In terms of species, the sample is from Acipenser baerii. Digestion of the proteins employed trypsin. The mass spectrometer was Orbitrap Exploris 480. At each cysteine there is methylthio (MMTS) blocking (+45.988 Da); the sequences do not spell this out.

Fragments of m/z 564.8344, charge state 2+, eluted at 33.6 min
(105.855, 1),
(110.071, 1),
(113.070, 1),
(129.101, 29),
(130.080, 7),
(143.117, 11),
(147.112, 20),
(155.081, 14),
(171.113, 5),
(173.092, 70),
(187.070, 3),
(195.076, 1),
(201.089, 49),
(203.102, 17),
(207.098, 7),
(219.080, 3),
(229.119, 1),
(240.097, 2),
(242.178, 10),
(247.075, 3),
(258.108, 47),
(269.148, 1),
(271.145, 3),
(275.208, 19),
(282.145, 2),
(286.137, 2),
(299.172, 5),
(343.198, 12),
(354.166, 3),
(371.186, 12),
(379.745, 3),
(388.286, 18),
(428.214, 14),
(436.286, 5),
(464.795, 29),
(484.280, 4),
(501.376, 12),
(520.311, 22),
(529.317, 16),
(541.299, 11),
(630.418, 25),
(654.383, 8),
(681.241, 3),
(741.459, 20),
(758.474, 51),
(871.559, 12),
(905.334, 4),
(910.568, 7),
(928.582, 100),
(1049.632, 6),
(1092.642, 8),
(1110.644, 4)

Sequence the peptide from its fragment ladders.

For precursor m/z 564.8344 and charge 2+: neutral mass 1127.654 Da.

y series, C-terminal residue first, counted from water plus a proton (19.018):
y1 147.112: +128.094 = K
y2 275.208: +128.096 = K
y3 388.286: +113.078 = L/I
y4 501.376: +113.090 = L/I
y5 630.418: +129.042 = E
y6 758.474: +128.056 = Q
y7 871.559: +113.085 = L/I
y8 928.582: +57.023 = G
Remainder from the last y ion to MH+: 200.08 = perhaps A + E (order unknown)

b series | from N-terminus | start H+ (1.007):
b2 201.089: +200.082 = perhaps A + E (order unknown)
b3 258.108: +57.019 = G
b4 371.186: +113.078 = L/I

Partial sequence: <200.082>GLQELLKK. Leu and Ile weigh the same, so both are written L.

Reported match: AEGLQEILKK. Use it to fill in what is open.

200.082 Da is AE, whose residues add up to 200.080.
The peptide's calculated mass is 1127.655 Da.

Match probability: 0.99
Labelled peaks: 129.101 y1-H2O; 143.117 int GL-CO; 147.112 y1; 171.113 int GL; 173.092 a2; 187.070 int EG; 201.089 b2; 240.097 b3-H2O; 258.108 b3; 275.208 y2; 299.172 int GLQ; 343.198 a4; 371.186 b4; 379.745 y6++; 388.286 y3; 428.214 int EGLQ; 436.286 y7++; 464.795 y8++; 484.280 int LQEI; 501.376 y4; 520.311 y9-H2O++; 529.317 y9++; 630.418 y5; 741.459 y6-NH3; 758.474 y6; 871.559 y7; 910.568 y8-H2O; 928.582 y8